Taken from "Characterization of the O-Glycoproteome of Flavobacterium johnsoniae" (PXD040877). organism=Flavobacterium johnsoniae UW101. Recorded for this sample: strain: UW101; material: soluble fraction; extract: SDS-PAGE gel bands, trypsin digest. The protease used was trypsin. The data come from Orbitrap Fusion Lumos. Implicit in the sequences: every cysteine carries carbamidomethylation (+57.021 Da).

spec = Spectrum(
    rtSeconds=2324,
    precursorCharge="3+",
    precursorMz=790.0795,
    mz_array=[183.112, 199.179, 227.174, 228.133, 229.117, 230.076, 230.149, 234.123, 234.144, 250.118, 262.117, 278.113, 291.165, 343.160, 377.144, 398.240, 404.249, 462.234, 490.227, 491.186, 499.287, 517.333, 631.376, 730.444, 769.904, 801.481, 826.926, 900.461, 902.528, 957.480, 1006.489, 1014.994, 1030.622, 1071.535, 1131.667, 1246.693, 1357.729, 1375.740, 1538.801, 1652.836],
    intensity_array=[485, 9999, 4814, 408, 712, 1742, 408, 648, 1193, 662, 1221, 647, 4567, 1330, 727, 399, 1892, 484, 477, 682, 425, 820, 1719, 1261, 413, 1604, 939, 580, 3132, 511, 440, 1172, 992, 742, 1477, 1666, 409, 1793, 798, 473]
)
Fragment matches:
199.179  a2
227.174  b2
228.133  internal NL
229.117  internal ID
230.076  internal DN
230.149  internal TK
234.123  internal NF-CO
234.144  y2
250.118  internal NY-CO
262.117  internal NF
278.113  internal NY
291.165  y3
343.160  internal IDN
377.144  internal DNF
398.240  internal AVNL
404.249  y4
490.227  internal IDNF
491.186  internal DNFN
517.333  y5
631.376  y6
730.444  y7
769.904  y14(2+)
801.481  y8
826.926  y15(2+)
900.461  y16(2+)
902.528  y9
957.480  y17(2+)
1006.489  y18-NH3(2+)
1014.994  y18(2+)
1030.622  y10
1071.535  y19(2+)
1131.667  y11
1246.693  y12
1357.729  y13-H2O
1375.740  y13
1538.801  y14
1652.836  y15
Peptide: ILIDNFNYEDTKTAVNLIGSK (0.99)
Molecular formula: C106H170N26O35
Calculated monoisotopic mass: 2367.2322 Da
Error: -6.5 ppm
Bond coverage: 18 of 20
Protein match: Probable nicotinate-nucleotide pyrophosphorylase [carboxylating] (Fjoh_3488, A5FE64)
Location: 221-241
Protein's organism: Flavobacterium johnsoniae
Neutral mass: 2367.217 Da
Order not shown by the fragments: S20-K21